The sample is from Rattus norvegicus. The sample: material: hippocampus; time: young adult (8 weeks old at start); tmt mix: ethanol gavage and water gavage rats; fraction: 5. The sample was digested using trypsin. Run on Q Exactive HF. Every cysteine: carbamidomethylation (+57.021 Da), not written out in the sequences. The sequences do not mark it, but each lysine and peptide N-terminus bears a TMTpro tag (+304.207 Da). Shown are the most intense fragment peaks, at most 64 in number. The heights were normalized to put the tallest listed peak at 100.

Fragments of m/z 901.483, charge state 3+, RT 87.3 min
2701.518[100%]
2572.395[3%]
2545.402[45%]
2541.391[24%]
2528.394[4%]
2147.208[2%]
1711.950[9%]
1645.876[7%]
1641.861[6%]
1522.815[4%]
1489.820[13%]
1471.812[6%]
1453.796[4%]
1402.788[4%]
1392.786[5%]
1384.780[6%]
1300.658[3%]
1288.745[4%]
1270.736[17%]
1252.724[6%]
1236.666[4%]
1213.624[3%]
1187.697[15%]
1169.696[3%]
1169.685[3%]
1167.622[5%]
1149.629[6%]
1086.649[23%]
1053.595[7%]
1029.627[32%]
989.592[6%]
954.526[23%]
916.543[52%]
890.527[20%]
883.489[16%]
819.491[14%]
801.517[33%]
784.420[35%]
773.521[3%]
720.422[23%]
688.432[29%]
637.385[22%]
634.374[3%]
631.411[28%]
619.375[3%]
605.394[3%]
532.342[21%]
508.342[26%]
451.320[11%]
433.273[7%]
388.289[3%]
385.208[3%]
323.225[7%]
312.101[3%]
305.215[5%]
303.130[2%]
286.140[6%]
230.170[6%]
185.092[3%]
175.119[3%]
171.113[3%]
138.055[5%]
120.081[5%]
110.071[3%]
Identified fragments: 451.320 = y(1) +K; 508.342 = y(2) +G; 637.385 = y(3) +E; 784.420 = y(4) +M[+15.9949]; 883.489 = y(5) +V; 954.526 = y(6) +A; 1053.595 = y(7) +V; 1213.624 = y(8) +C; 1300.658 = y(9) +S; 433.273 = b(2) +GA; 532.342 = b(3) +V; 631.411 = b(4) +V; 688.432 = b(5) +G; 801.517 = b(6) +I; 916.543 = b(7) +D; 1029.627 = b(8) +L; 1086.649 = b(9) +G; 1187.697 = b(10) +T; 1288.745 = b(11) +T; 1402.788 = b(12) +N; 1489.820 = b(13) +S; 619.375 = y(3)-H2O; 720.422 = y(4)-CH4SO; 819.491 = y(5)-CH4SO; 890.527 = y(6)-CH4SO; 989.592 = y(7)-CH4SO; 1149.629 = y(8)-CH4SO; 1236.666 = y(9)-CH4SO; 1169.685 = b(10)-H2O; 1270.736 = b(11)-H2O; 1384.780 = b(12)-H2O; 1471.812 = b(13)-H2O; 773.521 = a(6); 171.113 = int(AV); 286.140 = int(GID); 303.130 = int(TNS); 385.208 = int(VGID); 305.215 = tag ion
Candidate sequences:
1) GAVVGIDLGTTNSCVAVM[+15.9949]EGK 99%
Mods: oxidation on M18 | Elemental formula: C102[13C]14H198N26[15N]4O38S2 | Explained intensity: 67% | Bonds covered: 19 of 20 | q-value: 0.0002 | Protein match: Stress-70 protein, mitochondrial (Hspa9, P48721) | Position in protein: 53-73 | Protein's organism: Rattus norvegicus | Precursor neutral mass: 2701.427 Da | Residues the ladder does not order: G1-A2